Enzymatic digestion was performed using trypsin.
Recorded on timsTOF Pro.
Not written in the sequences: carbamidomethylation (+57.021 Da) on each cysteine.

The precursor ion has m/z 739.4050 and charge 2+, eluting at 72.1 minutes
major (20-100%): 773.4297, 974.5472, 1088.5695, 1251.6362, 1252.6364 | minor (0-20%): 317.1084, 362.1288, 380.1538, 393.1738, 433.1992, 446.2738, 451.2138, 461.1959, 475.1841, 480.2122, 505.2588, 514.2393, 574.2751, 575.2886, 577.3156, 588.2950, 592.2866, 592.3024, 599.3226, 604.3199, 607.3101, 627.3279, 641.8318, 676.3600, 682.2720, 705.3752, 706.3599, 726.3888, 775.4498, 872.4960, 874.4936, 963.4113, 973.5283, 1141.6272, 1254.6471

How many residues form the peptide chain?
12 amino acid residues.

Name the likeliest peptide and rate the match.
ILYDTVPVMWLK
ID confidence: 0.99

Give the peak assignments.
y6 = 773.43, y9 = 1088.57, y10 isotope = 1252.64, y10 = 1251.64, y7 = 872.50, b6 = 705.38, y4 = 577.32, internal PVMWL = 627.33, b4 = 505.26, y3 = 446.27, b5-H2O = 588.30, internal PVMW = 514.24, y8 = 973.53

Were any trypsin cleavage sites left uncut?
Missed sites: 0.

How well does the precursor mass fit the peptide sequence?
That is an error of -6.5 ppm, since the calculated m/z is 739.4098.

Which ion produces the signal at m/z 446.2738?
m/z 446.2738 is labelled y3, which refers to the last 3 residues (WLK), charge 1+.

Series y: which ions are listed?
y3, y4, y6, y7, y8, y9 and y10.